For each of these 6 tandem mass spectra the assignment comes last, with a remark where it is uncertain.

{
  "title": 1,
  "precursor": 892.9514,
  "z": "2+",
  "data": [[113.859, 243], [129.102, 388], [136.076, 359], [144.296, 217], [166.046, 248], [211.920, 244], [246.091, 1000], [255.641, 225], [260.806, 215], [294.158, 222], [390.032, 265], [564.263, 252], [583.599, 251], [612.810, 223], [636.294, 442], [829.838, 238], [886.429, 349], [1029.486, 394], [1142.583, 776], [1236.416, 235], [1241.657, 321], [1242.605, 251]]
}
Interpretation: MNIGQVLE[Methyl]LHMGMAAR
ID confidence: low, 40%
Runners-up: something unlisted (low, 60%)
Assigned peaks: b2 (246.091) | y11-NH3++ (612.810) | y6 (636.294) | y8 (886.429) | y9 (1029.486) | y10 (1142.583) | y11 (1241.657)

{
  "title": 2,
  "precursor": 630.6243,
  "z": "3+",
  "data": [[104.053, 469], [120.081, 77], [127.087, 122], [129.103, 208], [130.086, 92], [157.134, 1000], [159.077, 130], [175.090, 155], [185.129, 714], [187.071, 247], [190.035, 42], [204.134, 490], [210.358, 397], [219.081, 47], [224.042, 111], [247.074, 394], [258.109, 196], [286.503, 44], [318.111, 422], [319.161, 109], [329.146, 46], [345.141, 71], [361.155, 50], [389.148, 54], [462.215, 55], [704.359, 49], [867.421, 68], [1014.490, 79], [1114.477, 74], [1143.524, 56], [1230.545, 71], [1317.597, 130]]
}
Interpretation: LAMDAASSEFYNKE[Methyl]DGK
ID confidence: medium, 80%
Runners-up: LAMDAASSEFYNKED[Methyl]GK (very low, 5%); something unlisted (very low, 15%)
Assigned peaks for the leading candidate: imm(M) (104.053) | imm(F) (120.081) | y1-H2O (129.103) | y1-NH3 (130.086) | a2 (157.134) | int AS (159.077) | b2 (185.129) | int DA (187.071) | y2 (204.134) | int MD-CO (219.081) | int MD (247.074) | int DAA (258.109) | int AMD (318.111) | y3 (319.161) | int DAAS (345.141) | int AMDA (389.148) | y4 (462.215) | y6 (704.359) | y7 (867.421) | y8 (1014.490) | y9 (1143.524) | y11 (1317.597)

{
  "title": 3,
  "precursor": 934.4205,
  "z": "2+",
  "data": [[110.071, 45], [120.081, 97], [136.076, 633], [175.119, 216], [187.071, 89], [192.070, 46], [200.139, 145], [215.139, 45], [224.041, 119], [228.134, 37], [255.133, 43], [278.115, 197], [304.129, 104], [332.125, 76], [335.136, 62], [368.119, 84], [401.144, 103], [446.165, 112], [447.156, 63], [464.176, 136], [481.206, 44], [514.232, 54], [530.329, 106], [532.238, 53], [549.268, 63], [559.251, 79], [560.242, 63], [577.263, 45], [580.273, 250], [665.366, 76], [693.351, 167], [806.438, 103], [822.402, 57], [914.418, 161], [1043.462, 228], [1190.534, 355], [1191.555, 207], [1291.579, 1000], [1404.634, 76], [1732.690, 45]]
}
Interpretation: EGYNITFED[Dehydrated]GDDEILR
ID confidence: very low, 30%
Runners-up: EGYNITFEDGD[Dehydrated]DEILR (very low, 30%); EGYNITFEDGDD[Dehydrated]EILR (very low, 30%)
Assigned peaks for the leading candidate: imm(F) (120.081) | imm(Y) (136.076) | y1 (175.119) | b2 (187.071) | int NI-CO (200.139) | int IT (215.139) | int NI (228.134) | int YN (278.115) | b3-H2O (332.125) | int GYN (335.136) | b4-H2O (446.165) | b4-NH3 (447.156) | b4 (464.176) | y4 (530.329) | a5 (549.268) | b5-H2O (559.251) | b5 (577.263) | y8 (914.418) | y9 (1043.462) | y10 (1190.534) | y11 (1291.579)

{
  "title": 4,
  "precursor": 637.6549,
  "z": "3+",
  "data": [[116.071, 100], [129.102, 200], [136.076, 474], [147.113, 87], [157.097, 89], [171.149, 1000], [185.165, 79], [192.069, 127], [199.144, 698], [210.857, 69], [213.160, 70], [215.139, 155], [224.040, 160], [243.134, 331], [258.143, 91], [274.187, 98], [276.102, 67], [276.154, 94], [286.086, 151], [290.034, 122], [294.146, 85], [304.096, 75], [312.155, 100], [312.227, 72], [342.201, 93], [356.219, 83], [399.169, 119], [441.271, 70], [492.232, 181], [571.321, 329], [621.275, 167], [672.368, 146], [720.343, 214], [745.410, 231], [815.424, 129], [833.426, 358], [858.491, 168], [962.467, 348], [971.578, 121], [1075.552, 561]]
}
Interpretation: GVYTAVTGPSYE[Methyl]TPAEVR
ID confidence: low, 40%
Runners-up: something unlisted (low, 60%)
Assigned peaks: a2 (129.102) | imm(Y) (136.076) | b2 (157.097) | y2 (274.187) | y5 (571.321) | y6 (672.368) | y7 (815.424)

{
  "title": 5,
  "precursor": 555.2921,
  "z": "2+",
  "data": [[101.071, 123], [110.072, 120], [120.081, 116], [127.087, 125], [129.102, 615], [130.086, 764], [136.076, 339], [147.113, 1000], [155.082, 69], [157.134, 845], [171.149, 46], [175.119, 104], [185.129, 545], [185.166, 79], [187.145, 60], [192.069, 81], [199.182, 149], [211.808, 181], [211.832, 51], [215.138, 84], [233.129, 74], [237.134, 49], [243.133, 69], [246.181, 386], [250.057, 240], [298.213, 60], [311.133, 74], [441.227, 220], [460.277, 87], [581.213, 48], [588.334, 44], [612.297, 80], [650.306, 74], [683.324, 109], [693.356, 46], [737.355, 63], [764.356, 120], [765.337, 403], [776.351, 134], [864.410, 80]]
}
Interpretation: ALIEAGADVVK plus an aluminium ion in place of three protons (+23.958 Da), site not determined
ID confidence: fairly high, 90%
Assigned peaks: y1-H2O (129.102) | y1-NH3 (130.086) | y1 (147.113) | a2 (157.134) | b2 (185.129) | y2 (246.181) | b3 (298.213) | y4 (460.277) | y6 (588.334) | b7 (650.306) | b8 (765.337) | b9 (864.410)

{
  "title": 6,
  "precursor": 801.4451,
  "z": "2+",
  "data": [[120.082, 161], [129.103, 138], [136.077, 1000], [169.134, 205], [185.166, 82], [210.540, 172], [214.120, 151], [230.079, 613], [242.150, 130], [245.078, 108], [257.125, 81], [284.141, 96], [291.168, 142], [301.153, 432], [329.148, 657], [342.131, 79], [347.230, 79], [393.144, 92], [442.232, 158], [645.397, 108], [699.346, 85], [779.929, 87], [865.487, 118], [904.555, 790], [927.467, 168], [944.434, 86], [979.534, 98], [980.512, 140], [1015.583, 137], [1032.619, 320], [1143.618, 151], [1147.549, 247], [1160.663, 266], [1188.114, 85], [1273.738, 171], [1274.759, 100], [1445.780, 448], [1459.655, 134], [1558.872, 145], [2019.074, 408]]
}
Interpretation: N[Deamidated]GGVLQQPLYALTVK
ID confidence: fairly high, 85%
Runners-up: something unlisted (very low, 15%)
Calculated monoisotopic mass: 1600.8825 Da | Mass error: -4.2 ppm
Assigned peaks: y1-H2O (129.103) | imm(Y) (136.077) | int GGV (214.120) | b3 (230.079) | int LQ (242.150) | int QQ (257.125) | a4 (301.153) | b4 (329.148) | y3 (347.230) | b5 (442.232) | y8 (904.555) | y9-NH3 (1015.583) | y9 (1032.619) | y10 (1160.663)

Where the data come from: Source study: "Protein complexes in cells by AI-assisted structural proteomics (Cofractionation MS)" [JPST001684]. Sample species: Bacillus subtilis subsp. subtilis str. 168. The digesting enzyme was trypsin. For these measurements the instrument was Q Exactive.